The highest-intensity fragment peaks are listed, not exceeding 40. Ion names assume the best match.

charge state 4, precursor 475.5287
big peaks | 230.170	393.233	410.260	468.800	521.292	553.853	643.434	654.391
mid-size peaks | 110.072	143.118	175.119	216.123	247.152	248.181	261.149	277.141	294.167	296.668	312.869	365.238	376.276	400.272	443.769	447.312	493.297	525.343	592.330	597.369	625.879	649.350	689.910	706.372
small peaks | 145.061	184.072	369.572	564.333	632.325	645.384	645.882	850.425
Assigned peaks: 376.276 y(1) | 447.312 y(2) | 643.434 y(4) | 400.272 y(5)^2 | 468.800 y(6)^2 | 312.869 y(6)^3 | 525.343 y(7)^2 | 553.853 y(8)^2 | 369.572 y(8)^3 | 597.369 y(9)^2 | 625.879 y(10)^2 | 654.391 y(11)^2 | 689.910 y(12)^2 | 393.233 b(1) | 521.292 b(2) | 592.330 b(3) | 649.350 b(4) | 706.372 b(5) | 850.425 b(7) | 645.384 y(11)-18^2 | 645.882 y(11)-17^2 | 632.325 b(4)-17 | 365.238 a(1) | 493.297 a(2) | 564.333 a(3) | 145.061 GS internal | 294.167 HR internal | 110.072 imm. H | 230.170 tag ion
Top candidate: (+229.16)-YQAGGSGIHRPVAK(+229.16), probability 0.99
Mods: a TMT 6/10/11-plex tag on the N-terminus and a TMT 6/10/11-plex tag on K14
Precursor error: -1.8 ppm
Matched intensity: 77%
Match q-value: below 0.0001
Source protein: RRP12-like protein (Rrp12, Q6P5B0)
Protein's organism: Mus musculus
Observed mass: 1898.086 Da
Stretches of unproven order: P11-V12

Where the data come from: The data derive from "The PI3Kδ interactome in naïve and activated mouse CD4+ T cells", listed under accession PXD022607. The origin of the sample is Mus musculus. The sample: material: CD4+ T cell blasts; extract: streptavidin affinity purification; mixed: p110δ-AviTag vs control pull-down, unstimulated vs TCR-stimulated. Proteins were cut into peptides with trypsin. Mass spectrometer: Q Exactive Plus. Fragmentation method: HCD.